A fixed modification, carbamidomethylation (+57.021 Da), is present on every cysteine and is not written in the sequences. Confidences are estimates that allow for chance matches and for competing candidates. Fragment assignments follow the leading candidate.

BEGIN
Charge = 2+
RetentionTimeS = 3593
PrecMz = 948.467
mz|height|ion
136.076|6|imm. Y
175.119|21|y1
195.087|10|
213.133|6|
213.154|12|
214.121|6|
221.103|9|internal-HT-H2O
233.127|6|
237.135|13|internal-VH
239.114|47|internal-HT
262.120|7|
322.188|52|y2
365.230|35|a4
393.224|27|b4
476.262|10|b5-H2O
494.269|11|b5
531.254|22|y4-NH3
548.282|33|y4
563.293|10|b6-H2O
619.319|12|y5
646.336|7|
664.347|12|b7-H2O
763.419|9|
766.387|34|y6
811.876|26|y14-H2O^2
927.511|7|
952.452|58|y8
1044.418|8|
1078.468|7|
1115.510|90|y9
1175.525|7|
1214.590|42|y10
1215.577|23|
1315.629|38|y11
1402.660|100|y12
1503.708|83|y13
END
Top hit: VGVHTSTVYGEFAPEFR
Conf.: 99%
Competing matches: none
Modified residues: none | Molecular formula: C87H126N22O26 | Calculated monoisotopic mass: 1894.9214 Da | Share of listed intensity explained: 87% | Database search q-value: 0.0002 | Neutral mass: 1894.919 Da

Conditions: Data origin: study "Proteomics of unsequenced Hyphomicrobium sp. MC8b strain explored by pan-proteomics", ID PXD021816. Sample organism: Hyphomicrobium sp. MC8b. Experimental condition: strain: MC8b; material: cells; medium: mineral minimal medium; time: exponential phase; genome: PRJEB40967. Digestion was done with trypsin. MS/MS acquired on Q Exactive HF.